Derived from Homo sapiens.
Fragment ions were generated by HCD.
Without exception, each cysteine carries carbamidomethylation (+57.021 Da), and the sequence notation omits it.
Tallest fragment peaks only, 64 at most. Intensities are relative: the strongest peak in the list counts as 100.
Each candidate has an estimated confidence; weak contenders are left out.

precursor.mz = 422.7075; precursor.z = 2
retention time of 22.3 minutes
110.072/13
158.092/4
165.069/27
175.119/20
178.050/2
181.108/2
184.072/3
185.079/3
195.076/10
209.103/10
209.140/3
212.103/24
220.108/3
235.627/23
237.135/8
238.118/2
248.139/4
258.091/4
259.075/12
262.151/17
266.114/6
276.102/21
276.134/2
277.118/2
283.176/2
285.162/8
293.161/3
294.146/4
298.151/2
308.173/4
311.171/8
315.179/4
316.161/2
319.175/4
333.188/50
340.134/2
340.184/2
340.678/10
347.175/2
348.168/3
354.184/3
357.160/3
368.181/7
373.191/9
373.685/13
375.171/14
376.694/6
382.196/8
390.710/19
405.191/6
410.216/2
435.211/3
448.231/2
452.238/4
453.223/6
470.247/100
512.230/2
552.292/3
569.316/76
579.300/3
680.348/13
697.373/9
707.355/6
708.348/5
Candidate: M(+15.99)QVHASR 99%
Mods: oxidation on M1
Chemical formula: C33H57N13O11S
Calculated mass: 843.4021 Da
Error: -2.0 ppm
Bond coverage: 6 of 6
Protein's organism: Homo sapiens
Stretches of unproven order: none
Annotated peaks:
mz,ion
470.25,y4
569.32,y5
333.19,y3
212.10,b2-CH4SO
235.63,y4^2+
276.10,b2
175.12,y1
390.71,prec-CH4SO^2+
262.15,y2
375.17,b3
110.07,imm(H)
680.35,y6-NH3
259.08,b2-NH3
209.10,internal HA
340.68,y6-NH3^2+
697.37,y6
311.17,b3-CH4SO
285.16,y5^2+
237.14,internal VH
453.22,y4-NH3
258.09,b2-H2O
452.24,y4-H2O
308.17,internal VHA
158.09,y1-NH3
315.18,y3-H2O
552.29,y5-NH3
357.16,b3-H2O
209.14,internal VH-CO
512.23,b4
181.11,internal HA-CO
316.16,y3-NH3
340.18,y6-H2O^2+
347.18,a3
448.23,b4-CH4SO